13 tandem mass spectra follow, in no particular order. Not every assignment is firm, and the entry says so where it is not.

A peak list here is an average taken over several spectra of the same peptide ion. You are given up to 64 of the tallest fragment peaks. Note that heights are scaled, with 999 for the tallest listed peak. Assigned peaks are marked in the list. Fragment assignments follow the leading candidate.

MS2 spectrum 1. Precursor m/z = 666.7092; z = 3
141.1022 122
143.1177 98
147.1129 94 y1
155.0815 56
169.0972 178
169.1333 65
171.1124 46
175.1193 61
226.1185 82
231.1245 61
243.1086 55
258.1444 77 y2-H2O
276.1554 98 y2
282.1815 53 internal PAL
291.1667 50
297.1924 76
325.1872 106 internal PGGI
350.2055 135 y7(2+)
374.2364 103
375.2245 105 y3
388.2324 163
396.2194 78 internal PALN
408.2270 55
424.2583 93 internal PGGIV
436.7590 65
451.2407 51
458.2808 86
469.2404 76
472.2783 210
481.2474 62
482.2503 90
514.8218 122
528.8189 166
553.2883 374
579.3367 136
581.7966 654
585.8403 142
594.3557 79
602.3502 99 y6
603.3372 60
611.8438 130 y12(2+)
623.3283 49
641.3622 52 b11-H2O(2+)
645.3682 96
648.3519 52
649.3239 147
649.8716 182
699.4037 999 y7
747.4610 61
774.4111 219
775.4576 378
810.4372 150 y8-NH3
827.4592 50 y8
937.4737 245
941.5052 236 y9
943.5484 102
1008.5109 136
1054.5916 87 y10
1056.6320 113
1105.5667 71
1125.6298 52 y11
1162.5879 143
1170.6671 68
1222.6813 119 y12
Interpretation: KHQK(cm)PVPALNQPGGIVEK
Confidence in the match: 0.99
Intensity explained: 33%; Protein: Large ribosomal subunit protein uL24 (rplX, P60624); Residues whose order the peaks leave open: K1-V6, G13-I15

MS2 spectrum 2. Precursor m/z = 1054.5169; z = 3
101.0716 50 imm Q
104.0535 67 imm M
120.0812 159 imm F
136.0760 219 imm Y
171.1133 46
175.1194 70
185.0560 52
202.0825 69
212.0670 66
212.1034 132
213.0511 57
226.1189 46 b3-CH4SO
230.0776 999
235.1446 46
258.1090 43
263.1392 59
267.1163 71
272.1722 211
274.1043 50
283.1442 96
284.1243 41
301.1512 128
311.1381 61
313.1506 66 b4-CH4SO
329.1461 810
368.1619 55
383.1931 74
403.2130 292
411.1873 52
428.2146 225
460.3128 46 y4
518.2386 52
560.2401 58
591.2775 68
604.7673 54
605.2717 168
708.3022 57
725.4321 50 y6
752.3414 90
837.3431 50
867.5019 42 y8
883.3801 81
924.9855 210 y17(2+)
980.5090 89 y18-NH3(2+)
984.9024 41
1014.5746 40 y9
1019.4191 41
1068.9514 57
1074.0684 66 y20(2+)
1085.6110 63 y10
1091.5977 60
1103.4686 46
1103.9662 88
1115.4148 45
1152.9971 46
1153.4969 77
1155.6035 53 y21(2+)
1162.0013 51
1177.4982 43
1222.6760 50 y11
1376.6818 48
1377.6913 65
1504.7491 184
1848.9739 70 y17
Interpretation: AAM(ox)SGEAAFYGLQPVDSDLHAFAAHQSLLK
Confidence in the match: 0.90
Intensity explained: 21%; Protein: Ribosomal protein S12 methylthiotransferase accessory factor YcaO (ycaO, P75838); Residues whose order the peaks leave open: A1-F9, G11-Q13, P14-L19, H25-Q26, S27-K30

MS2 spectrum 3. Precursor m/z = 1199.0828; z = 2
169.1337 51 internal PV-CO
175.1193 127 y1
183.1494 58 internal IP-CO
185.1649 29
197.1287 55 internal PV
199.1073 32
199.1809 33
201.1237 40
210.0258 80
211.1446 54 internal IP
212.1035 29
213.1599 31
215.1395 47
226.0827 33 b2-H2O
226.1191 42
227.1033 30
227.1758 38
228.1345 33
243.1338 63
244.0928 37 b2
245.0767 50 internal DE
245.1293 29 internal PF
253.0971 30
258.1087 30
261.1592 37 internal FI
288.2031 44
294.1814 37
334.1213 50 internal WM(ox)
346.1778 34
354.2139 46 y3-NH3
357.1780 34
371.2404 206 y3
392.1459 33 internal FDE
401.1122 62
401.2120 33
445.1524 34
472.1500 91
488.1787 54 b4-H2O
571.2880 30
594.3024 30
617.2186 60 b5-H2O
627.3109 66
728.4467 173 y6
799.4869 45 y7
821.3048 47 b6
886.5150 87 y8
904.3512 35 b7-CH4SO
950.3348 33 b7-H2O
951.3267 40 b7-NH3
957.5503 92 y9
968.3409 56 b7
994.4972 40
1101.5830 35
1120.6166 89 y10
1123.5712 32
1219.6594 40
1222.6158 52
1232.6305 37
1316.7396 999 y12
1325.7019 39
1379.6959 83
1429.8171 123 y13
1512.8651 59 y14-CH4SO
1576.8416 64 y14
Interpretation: ENFDEWM(ox)IPVYASAPFIPVR
Confidence in the match: 0.99
Intensity explained: 67%; Residues whose order the peaks leave open: E1-N2, F3-W6, P9-V10, P15-I17, P18-V19

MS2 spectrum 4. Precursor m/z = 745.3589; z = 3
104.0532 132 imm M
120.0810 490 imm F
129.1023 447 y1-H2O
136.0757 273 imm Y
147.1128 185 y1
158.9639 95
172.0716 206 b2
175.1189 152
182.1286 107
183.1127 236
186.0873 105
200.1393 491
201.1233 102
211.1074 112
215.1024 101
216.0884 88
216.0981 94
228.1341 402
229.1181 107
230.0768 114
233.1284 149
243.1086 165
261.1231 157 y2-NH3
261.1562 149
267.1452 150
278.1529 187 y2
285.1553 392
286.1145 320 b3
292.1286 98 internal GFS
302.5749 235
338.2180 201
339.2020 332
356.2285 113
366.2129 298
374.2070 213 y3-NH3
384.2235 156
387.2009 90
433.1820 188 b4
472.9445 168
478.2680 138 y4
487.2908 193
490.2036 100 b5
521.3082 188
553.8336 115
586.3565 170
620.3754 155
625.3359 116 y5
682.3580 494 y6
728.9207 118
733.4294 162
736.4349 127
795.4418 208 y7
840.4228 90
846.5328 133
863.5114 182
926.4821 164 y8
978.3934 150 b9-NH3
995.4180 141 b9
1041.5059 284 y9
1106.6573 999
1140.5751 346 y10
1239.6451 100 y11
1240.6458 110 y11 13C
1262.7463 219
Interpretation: (carb)-GANFGYDNLVVDMLGFSIMK
Confidence in the match: 0.99
Intensity explained: 40%; Protein: 2-dehydro-3-deoxyphosphooctonate aldolase (kdsA, P0A715); Residues whose order the peaks leave open: G1-A2, Y6-L9, S17-I18

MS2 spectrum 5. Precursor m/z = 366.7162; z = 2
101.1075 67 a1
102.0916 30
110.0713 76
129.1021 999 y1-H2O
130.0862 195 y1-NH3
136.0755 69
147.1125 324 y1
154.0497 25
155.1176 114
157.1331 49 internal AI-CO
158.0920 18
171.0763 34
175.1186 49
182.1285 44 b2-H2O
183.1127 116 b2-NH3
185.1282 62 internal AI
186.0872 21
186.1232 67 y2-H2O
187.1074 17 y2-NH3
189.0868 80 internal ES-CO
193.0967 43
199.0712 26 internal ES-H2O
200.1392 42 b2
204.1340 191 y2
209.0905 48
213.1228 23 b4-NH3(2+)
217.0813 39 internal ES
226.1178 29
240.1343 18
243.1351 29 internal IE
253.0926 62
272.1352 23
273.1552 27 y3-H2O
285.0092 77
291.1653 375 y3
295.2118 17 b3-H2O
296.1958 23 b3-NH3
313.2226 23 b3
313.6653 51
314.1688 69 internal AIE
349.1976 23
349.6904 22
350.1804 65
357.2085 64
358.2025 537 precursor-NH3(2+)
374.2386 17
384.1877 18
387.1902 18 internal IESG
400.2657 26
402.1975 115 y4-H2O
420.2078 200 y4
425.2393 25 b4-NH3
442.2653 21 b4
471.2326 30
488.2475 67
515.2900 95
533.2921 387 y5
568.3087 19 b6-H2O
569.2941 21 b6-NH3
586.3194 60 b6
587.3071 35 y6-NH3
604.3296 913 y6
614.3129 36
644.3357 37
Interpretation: KAIESGK
Confidence in the match: 0.99
Intensity explained: 80%; Protein: Uncharacterized oxidoreductase YhhX (yhhX, P46853); Residues whose order the peaks leave open: none

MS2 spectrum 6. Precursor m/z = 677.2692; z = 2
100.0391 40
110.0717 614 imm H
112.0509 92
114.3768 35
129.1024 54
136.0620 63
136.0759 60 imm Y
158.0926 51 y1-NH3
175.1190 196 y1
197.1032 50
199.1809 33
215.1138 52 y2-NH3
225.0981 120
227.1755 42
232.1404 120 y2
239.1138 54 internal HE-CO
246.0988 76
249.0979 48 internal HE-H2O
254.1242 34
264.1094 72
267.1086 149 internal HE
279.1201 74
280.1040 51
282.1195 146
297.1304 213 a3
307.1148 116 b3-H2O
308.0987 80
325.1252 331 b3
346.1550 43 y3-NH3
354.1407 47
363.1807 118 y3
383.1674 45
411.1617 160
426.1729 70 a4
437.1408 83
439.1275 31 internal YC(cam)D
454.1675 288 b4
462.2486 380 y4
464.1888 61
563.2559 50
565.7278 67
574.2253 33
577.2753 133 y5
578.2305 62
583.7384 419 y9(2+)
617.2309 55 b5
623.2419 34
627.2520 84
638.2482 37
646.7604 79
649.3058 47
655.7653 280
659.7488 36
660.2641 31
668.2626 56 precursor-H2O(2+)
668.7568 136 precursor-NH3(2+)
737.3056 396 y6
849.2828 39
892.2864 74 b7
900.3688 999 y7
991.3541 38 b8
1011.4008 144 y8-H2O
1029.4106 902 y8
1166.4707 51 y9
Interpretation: GS(carb)HEYC(cam)DVMGR
Confidence in the match: 0.99
Intensity explained: 73%; Protein: 2-amino-3-ketobutyrate coenzyme A ligase (kbl, P0AB77); Residues whose order the peaks leave open: G1-S2

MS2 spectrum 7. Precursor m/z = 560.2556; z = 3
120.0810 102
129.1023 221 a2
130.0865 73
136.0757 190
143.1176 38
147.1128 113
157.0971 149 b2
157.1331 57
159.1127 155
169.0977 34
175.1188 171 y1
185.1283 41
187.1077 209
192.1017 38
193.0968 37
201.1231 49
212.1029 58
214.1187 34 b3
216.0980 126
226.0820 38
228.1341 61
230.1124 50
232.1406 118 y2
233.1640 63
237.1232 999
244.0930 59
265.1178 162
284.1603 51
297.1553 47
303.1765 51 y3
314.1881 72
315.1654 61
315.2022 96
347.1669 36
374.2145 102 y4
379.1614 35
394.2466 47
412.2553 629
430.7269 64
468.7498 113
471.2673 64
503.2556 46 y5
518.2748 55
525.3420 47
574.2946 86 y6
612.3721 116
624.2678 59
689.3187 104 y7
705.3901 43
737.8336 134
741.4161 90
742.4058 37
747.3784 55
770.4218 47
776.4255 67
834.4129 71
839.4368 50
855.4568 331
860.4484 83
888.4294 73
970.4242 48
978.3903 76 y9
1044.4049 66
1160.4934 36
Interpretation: VGGLSVM(cam)CE(cam)DAEAAGR
Confidence in the match: 0.70
Runners-up: (cam)-VGGLSVM(cam)CEDAEAAGR (prob. 0.15); (cam)-VGGLSVMCE(cam)DAEAAGR (prob. 0.10)
The peaks do not settle the modification site.
Protein: Aromatic-amino-acid aminotransferase (tyrB, P04693)

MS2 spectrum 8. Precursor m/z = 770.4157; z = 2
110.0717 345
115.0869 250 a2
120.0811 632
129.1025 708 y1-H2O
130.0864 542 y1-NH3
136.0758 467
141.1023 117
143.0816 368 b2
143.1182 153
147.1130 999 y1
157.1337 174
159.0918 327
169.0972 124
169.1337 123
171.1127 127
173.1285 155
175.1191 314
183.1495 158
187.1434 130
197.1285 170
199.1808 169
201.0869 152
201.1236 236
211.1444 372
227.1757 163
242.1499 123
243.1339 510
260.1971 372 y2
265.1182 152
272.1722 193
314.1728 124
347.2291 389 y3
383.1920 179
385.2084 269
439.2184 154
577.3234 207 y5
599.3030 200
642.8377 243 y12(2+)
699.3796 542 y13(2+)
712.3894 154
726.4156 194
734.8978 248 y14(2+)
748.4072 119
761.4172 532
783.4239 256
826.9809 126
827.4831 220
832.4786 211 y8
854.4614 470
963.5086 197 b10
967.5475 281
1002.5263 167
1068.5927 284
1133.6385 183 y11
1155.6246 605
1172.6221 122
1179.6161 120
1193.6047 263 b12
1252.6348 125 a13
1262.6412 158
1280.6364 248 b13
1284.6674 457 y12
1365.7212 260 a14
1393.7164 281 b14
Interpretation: AALESTLAAITESLK with a sodium ion in place of a proton (+21.982 Da) (unlocalised)
Confidence in the match: 0.99
Protein: DNA-binding protein HU-alpha (hupA, P0ACF0)

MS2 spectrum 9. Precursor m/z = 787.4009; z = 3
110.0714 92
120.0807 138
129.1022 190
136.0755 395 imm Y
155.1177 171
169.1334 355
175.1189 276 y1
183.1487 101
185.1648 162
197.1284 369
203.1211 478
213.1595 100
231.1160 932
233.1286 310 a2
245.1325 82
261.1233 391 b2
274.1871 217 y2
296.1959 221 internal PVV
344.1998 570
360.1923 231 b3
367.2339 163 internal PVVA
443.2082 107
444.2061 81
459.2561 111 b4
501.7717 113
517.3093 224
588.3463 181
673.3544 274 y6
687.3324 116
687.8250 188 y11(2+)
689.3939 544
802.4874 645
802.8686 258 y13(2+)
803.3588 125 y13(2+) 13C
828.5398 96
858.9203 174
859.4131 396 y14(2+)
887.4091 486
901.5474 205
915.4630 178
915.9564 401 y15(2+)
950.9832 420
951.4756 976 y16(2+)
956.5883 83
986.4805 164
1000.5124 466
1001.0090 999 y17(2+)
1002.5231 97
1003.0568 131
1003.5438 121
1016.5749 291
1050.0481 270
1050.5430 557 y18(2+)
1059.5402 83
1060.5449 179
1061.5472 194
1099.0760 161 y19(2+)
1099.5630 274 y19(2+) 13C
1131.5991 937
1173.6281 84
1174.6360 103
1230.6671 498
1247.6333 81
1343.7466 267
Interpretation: YPVVALITEWRDEN(deam)GNVEVR
Confidence in the match: 0.98
Intensity explained: 38%; Protein: CTP synthase (pyrG, P0A7E5); Residues whose order the peaks leave open: T8-E9, W10-N14, G15-E18

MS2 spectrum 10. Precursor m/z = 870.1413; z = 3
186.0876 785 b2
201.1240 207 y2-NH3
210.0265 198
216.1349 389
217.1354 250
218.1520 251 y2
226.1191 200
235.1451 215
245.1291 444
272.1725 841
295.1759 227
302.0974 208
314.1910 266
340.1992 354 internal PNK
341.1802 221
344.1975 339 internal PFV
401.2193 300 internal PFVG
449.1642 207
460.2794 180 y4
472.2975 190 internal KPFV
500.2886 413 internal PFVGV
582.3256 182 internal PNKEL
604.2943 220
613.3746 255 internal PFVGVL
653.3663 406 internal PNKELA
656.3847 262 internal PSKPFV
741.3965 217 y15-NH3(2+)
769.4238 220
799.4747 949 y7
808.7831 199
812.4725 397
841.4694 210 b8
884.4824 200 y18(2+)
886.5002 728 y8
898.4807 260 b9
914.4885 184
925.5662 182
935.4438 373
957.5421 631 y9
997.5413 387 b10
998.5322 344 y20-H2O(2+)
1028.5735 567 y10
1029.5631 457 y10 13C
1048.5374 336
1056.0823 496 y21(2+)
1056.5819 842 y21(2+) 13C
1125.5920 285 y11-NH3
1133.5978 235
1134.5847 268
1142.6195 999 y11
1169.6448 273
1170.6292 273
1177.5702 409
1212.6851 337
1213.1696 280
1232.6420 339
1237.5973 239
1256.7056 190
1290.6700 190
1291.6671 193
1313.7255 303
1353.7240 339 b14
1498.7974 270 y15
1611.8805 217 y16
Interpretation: GQPSKPFVGVLS(fo)AGINAASPNKELAK
Confidence in the match: 0.99
Intensity explained: 57%; Protein: Maltose/maltodextrin-binding periplasmic protein (malE, P0AEX9); Residues whose order the peaks leave open: G1-Q2, P3-K5, P6-V8, S12-G14, P20-K22, E23-L24, A25-K26

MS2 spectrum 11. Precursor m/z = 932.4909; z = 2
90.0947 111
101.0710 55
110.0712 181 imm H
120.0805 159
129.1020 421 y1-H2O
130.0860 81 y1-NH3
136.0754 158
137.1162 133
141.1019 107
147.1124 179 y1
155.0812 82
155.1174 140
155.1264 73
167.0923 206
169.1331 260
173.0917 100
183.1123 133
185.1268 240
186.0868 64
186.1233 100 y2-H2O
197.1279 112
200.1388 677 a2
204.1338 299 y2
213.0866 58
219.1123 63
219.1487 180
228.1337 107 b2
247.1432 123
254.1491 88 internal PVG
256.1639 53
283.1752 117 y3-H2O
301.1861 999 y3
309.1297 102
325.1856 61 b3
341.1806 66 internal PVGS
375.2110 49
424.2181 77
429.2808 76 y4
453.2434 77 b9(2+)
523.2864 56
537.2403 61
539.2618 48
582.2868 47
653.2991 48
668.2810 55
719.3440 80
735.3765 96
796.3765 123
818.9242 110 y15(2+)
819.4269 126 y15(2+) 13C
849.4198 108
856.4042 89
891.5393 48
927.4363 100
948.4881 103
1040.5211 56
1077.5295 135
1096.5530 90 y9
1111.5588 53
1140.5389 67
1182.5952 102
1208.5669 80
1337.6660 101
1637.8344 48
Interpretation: NIPVGSTVHNVEM(cam)KPGK
Confidence in the match: 0.50
Runners-up: NIPVGSTVH(cam)NVEMKPGK (prob. 0.35); NIPVGSTVHNVE(cam)MKPGK (prob. 0.10)
The peaks do not settle the modification site.
Protein: Large ribosomal subunit protein uL2 (rplB, P60422)

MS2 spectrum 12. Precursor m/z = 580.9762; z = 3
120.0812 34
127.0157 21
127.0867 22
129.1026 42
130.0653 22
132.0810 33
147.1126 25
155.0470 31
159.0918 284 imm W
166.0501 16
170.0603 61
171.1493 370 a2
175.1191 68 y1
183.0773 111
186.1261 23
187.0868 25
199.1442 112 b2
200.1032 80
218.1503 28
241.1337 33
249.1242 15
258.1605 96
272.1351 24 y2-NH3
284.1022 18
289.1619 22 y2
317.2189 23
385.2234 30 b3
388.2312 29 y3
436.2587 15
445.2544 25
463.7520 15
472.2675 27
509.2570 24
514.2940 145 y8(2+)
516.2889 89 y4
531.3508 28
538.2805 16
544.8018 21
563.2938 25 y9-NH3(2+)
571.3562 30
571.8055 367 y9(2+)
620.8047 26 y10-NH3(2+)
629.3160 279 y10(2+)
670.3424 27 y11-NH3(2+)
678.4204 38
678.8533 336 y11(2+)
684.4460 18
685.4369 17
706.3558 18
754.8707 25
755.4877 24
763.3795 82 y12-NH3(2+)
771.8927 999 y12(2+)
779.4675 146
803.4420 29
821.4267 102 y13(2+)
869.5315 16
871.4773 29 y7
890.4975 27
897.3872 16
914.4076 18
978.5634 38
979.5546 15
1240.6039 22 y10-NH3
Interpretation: VVWVDDRNQIQVNR
Confidence in the match: 0.75
Runners-up: VVWVDDRNQ(me)VQVNR (prob. 0.15)

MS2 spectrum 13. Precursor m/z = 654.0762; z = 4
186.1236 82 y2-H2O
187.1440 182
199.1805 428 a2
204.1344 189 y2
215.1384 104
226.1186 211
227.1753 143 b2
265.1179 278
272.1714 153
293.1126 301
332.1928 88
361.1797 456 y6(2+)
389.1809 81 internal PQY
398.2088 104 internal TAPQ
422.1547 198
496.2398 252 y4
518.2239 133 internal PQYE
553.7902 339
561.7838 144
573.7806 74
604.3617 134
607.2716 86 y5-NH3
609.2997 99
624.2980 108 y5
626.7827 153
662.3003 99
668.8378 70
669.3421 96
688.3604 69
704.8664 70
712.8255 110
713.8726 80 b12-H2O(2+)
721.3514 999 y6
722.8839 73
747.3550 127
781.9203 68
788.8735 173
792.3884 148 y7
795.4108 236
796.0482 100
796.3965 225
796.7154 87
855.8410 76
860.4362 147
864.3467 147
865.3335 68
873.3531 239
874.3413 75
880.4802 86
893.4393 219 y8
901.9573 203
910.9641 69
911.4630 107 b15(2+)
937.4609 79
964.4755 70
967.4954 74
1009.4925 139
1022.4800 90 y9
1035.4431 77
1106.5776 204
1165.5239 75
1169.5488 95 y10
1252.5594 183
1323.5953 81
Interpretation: LLTWREETGK(cm)TAFETAPQYEGK
Confidence in the match: 0.90
Intensity explained: 38%; Protein: Ketol-acid reductoisomerase (NADP(+)) (ilvC, P05793); Residues whose order the peaks leave open: T3-A12, Y19-E20, G21-K22

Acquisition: The sample analysed here came from Escherichia coli. Acquired with HCD fragmentation.